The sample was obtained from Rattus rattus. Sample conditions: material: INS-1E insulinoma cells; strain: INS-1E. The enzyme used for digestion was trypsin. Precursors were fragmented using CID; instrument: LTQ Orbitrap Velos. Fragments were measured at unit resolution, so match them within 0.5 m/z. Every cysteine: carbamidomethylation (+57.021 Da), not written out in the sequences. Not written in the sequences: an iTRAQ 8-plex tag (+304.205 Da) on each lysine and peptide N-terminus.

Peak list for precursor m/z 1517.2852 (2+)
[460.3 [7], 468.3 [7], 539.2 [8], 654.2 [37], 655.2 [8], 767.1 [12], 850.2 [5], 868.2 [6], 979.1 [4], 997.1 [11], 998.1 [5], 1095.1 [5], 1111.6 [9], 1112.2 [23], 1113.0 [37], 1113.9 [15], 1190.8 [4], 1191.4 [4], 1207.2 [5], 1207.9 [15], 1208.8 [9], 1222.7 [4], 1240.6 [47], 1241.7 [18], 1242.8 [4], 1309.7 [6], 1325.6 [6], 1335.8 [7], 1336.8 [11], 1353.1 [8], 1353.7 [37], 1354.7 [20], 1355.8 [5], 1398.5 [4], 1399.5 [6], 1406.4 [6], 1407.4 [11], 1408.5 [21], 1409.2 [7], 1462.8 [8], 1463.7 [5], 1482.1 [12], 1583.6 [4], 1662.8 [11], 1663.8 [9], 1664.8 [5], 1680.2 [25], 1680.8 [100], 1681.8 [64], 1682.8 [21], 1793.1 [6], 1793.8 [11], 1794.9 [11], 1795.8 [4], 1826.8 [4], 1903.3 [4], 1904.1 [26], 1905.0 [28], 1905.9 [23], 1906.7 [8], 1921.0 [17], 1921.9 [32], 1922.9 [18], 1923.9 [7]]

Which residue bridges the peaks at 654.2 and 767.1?
The gap equals 112.9 and corresponds to leucine or isoleucine (L/I), which has a residue mass of 113.1.

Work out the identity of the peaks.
{"460.3": "y(4)", "468.3": "b(1)", "539.2": "b(2)", "654.2": "b(3)", "655.2": "b(3) iso1", "767.1": "b(4)", "1207.9": "y(8)", "1208.8": "y(8) iso1", "1222.7": "b(8)-18", "1240.6": "b(8)", "1241.7": "b(8) iso1", "1325.6": "a(9)", "1335.8": "b(9)-18", "1336.8": "y(9)", "1353.7": "b(9)", "1354.7": "b(9) iso1", "1583.6": "y(11)", "1662.8": "y(12)-18", "1663.8": "y(12)-18 iso1", "1680.8": "y(12)", "1681.8": "y(12) iso1", "1793.8": "y(13)", "1794.9": "y(13) iso1", "1826.8": "b(13)", "1904.1": "y(14)-18", "1905.0": "y(14)-18 iso1", "1921.9": "y(14)", "1922.9": "y(14) iso1"}

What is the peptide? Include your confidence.
YADLTEDQLPSCESLKDTIAR, 99%

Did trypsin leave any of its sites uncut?
Missed cleavage count: 1; located after K16.

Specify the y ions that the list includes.
y4, y8, y9, y11, y12, y13 and y14.

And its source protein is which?
Phosphoglycerate mutase 1 (Pgam1, P25113, Rattus norvegicus), residues 142 to 162.

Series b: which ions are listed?
b1, b2, b3, b4, b8, b9 and b13.